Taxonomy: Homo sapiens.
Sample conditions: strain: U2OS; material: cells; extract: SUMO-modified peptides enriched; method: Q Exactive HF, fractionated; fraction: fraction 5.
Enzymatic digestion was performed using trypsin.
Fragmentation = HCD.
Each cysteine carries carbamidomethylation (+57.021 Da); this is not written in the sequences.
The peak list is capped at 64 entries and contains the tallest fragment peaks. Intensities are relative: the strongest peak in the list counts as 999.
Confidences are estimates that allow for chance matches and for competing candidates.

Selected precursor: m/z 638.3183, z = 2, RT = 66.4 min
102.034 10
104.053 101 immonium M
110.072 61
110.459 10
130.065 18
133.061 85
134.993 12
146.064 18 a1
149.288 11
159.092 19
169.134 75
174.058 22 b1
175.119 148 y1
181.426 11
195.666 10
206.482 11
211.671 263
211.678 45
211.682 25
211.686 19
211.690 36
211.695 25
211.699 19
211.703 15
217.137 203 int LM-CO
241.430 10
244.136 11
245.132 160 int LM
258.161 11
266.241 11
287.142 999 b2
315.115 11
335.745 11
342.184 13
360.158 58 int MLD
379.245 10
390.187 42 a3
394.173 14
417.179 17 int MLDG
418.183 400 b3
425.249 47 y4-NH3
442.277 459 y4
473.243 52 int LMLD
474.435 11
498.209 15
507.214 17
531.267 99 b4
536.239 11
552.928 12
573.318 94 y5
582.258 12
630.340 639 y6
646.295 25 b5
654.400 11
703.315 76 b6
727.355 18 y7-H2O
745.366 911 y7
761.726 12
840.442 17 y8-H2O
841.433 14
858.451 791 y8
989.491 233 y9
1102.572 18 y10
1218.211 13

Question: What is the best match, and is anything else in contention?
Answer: {"(+42.01)-MLMLDGMPAVR": "99%"}